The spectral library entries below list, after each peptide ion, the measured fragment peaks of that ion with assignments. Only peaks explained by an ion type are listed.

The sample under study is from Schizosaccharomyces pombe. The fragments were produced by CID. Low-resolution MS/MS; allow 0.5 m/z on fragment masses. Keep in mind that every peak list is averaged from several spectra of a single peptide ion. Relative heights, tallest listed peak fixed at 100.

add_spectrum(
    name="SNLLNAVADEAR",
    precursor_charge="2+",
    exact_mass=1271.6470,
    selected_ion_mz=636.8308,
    productMz=np.array([202.20,246.20,315.10,375.30,400.40,428.20,490.30,536.40,542.50,561.30,562.40,596.30,613.40,627.70,660.40,661.60,712.50,731.50,766.40,783.60,845.50,846.50,958.60,959.50,1071.70]),
    h=np.array([12.85,9.14,23.80,11.22,8.75,20.17,48.56,10.26,16.58,100.00,11.89,23.17,15.10,72.56,68.65,10.94,20.09,45.02,18.96,14.71,98.68,13.35,44.04,9.56,12.18]),
    assignment=["b2","y2","b3","y3","a4","b4","y4","y10^2+","b5","y5","y5 13C","b6-17","b6","precursor-18^2+","y6","y6 13C","b7","y7","b8-17","b8","y8","y8 13C","y9","y9 13C","y10"]
)
Estimated confidence: secure